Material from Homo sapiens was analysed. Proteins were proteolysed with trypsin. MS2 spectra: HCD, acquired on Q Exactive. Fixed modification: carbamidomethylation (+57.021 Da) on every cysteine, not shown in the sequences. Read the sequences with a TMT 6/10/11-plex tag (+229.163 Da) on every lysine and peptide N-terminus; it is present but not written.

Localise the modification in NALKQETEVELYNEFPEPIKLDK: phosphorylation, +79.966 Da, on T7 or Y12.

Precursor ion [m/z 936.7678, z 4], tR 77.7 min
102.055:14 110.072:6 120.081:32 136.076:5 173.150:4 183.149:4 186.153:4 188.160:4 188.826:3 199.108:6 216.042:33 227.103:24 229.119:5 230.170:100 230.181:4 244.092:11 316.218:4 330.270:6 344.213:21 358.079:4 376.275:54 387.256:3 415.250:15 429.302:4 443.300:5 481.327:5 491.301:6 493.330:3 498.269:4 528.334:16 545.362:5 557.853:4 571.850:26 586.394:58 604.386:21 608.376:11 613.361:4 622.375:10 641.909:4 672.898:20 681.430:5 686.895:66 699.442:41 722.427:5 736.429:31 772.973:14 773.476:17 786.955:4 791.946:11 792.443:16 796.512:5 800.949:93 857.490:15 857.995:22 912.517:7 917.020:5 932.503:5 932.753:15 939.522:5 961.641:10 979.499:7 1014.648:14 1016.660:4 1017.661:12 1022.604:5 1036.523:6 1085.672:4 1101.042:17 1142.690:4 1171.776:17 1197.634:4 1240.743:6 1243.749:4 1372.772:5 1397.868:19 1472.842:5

The modified site is Y12, giving NALKQETEVELY[+79.9663]NEFPEPIKLDK. b8(2+) at 686.895, b9(2+) at 736.429 and b10(2+) at 800.949 will fit Y12 but will not fit T7.

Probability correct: 99%
Fragment matches: tag ion 230.170 | b10(2+) 800.949 | b8(2+) 686.895 | y6(2+) 586.394 | y1 376.275 | y8(2+) 699.442 | imm Y(ph) 216.042 | imm F 120.081 | b9(2+) 736.429 | b6(2+) 571.850 | internal PE 227.103 | b11(2+)+i 857.995 | b1 344.213 | y3 604.386 | y8 1397.868 | y9(2+)+i 773.476 | y6 1171.776 | b3 528.334 | b10-NH3(2+) 792.443 | b2 415.250 | b11(2+) 857.490 | p-NH3(4+)+i 932.753 | imm E 102.055 | y9(2+) 772.973 | b10-H2O(2+) 791.946 | internal NE 244.092 | y4 961.641 | b7(2+) 622.375 | internal PE-CO 199.108 | y2 491.301 | b4(2+) 443.300 | imm Y 136.076 | p-NH3(4+) 932.503 | b8 1372.772 | internal PIKLD 796.512 | y4(2+) 481.327 | internal EV 229.119 | b7 1243.749 | a1 316.218 | internal Y[+79.9663]N 358.079 | b6 1142.690 | y7-H2O(2+) 641.909 | a2 387.256